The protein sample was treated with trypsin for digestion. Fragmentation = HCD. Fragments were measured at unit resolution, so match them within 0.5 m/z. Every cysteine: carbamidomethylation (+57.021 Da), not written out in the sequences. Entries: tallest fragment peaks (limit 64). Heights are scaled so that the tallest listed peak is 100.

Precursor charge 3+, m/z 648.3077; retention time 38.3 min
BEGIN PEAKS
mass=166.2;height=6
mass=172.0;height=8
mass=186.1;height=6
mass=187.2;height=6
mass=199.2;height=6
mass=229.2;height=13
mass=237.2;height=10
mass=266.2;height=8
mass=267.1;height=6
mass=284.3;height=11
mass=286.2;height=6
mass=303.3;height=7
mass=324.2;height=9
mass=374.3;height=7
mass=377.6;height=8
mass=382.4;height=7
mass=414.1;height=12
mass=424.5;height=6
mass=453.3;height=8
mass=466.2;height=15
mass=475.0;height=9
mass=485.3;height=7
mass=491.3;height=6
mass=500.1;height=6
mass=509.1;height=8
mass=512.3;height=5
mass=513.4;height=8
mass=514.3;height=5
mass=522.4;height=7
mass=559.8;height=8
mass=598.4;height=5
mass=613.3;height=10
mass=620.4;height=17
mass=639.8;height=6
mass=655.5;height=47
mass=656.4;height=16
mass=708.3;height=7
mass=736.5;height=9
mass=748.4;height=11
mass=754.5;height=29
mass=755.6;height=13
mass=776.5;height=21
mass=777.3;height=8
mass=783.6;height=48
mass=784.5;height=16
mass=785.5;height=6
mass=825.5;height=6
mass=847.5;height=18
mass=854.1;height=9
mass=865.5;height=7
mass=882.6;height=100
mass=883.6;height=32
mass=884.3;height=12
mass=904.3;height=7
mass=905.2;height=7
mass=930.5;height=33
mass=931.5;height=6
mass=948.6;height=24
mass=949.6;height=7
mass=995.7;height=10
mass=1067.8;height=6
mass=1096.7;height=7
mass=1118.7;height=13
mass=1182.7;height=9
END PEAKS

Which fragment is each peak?
y2+ +HK = 284.3, y5+ +NAE = 598.4, y6+ +G = 655.5, y7+ +V = 754.5, y8+ +A = 825.5, y9+ +G = 882.6, y10+ +I = 995.7, y11+ +T = 1096.7, y16++ = 854.1, b2+ +VH = 237.2, b3+ +S = 324.2, b4+ +E = 453.3, b5+ +C = 613.3, b6+ +Y = 776.5, b7+ +A = 847.5, b8+ +T = 948.6, b8++ = 475.0, b10+ +IG = 1118.7, y7-H2O+ = 736.5, b8-H2O+ = 930.5, b9-H2O++ = 522.4, a6+ = 748.4, y6+ M+1 = 656.4, y7+ M+1 = 755.6, b6+ M+1 = 777.3, y9+ M+1 = 883.6, b8-H2O+ M+1 = 931.5, b8+ M+1 = 949.6

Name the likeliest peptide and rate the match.
VHSECYATIGAVGNAEHK (99%)

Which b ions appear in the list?
b2, b3, b4, b5, b6, b7, b8 and b10.

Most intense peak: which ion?
The peak at m/z 882.6 is the ion y9+, which here means the last 9 residues (GAVGNAEHK), charge 1+.

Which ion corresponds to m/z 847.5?
The ion observed at m/z 847.5 is b7+. It represents the first 7 residues (VHSECYA), charge 1+.